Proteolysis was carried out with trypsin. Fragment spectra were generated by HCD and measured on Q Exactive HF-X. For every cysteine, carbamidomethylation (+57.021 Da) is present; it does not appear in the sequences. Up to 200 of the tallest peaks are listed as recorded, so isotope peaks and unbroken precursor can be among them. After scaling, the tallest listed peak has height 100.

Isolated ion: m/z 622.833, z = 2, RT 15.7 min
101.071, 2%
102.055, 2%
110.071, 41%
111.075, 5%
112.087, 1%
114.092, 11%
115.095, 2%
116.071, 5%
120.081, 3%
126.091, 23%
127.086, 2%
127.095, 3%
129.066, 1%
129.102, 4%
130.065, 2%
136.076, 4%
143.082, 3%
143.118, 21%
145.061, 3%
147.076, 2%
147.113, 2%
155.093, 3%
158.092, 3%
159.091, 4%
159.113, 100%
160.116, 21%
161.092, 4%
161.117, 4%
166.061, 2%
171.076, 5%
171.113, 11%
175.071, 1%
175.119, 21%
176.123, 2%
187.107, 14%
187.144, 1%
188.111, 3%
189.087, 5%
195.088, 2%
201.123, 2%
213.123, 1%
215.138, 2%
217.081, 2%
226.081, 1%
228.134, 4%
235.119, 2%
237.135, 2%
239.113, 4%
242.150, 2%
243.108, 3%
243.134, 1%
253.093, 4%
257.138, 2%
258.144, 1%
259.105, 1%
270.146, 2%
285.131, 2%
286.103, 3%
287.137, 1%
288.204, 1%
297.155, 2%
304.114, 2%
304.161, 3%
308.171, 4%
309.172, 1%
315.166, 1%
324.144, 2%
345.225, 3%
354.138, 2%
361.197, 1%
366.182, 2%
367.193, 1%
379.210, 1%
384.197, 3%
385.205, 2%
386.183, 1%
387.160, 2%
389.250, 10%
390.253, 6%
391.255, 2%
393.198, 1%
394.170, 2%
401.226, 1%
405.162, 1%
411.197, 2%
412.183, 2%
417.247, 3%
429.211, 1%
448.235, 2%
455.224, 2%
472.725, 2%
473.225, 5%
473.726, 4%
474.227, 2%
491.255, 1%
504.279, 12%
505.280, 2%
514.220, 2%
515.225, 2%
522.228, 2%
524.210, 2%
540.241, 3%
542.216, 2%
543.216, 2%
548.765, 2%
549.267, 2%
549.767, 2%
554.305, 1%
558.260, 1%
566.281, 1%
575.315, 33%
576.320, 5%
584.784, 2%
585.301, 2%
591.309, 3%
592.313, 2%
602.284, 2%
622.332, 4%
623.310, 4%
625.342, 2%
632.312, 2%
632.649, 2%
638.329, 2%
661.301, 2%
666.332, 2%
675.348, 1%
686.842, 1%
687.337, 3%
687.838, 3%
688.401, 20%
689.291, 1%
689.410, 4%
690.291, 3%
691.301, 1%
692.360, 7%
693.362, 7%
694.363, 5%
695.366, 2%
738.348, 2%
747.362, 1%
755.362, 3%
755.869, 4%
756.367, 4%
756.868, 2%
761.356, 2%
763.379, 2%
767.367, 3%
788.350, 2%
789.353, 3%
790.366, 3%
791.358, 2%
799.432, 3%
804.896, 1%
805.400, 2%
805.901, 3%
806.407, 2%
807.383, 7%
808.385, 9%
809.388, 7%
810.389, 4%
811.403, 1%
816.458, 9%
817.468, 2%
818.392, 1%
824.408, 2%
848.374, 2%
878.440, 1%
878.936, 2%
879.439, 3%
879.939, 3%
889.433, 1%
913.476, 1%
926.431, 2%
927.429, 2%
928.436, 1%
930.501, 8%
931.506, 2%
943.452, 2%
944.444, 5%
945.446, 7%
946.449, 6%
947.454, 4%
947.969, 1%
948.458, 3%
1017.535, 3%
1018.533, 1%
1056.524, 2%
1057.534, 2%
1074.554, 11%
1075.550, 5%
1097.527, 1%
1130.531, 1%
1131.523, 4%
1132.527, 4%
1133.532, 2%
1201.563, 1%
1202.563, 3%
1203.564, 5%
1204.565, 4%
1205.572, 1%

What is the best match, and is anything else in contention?
GLGSNQIASLER, confident

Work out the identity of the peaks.
101.071 [immonium Q], 102.055 [immonium E], 112.087 [immonium R-NH3], 143.118 [a_2], 158.092 [y_1-NH3], 171.113 [b_2], 175.119 [y_1], 176.123 [y_1 13C], 228.134 [b_3], 258.144 [internal LGS], 259.105 [internal GSN], 287.137 [y_2-NH3], 297.155 [b_4-H2O], 304.161 [y_2], 315.166 [b_4], 387.160 [internal GSNQ], 411.197 [b_5-H2O], 412.183 [b_5-NH3], 417.247 [y_3], 429.211 [b_5], 504.279 [y_4], 505.280 [y_4 13C], 540.241 [b_6-NH3], 575.315 [y_5], 576.320 [y_5 13C], 688.401 [y_6], 689.410 [y_6 13C], 799.432 [y_7-NH3], 811.403 [b_9-NH3], 816.458 [y_7], 817.468 [y_7 13C], 913.476 [y_8-NH3], 930.501 [y_8], 931.506 [y_8 13C], 1017.535 [y_9], 1018.533 [y_9 13C], 1057.534 [y_10-NH3], 1074.554 [y_10], 1075.550 [y_10 13C]

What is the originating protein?
Integration host factor (sihF, Q9KXR9), residues 89 to 100.

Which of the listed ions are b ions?
b2, b3, b4 and b5.

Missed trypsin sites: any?
The peptide contains none.